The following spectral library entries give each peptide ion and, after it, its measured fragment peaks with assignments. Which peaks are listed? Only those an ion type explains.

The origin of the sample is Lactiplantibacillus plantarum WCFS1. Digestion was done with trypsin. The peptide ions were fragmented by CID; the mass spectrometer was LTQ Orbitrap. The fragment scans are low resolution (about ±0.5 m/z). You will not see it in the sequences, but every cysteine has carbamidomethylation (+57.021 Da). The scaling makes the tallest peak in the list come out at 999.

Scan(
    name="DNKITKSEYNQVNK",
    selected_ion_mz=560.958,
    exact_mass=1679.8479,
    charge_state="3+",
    mz=np.array([488.20, 516.88, 522.72, 602.28, 605.76, 662.32, 710.79, 726.46, 765.23, 981.24]),
    intensity=np.array([42, 193, 999, 53, 219, 429, 80, 216, 89, 96]),
    assignment=["y4", "y13-H2O+++ or y13-NH3+++", "y13+++", "y5", "y10++", "y11++", "b12++", "y12++", "y6", "y8"]
)
P(correct): 0.99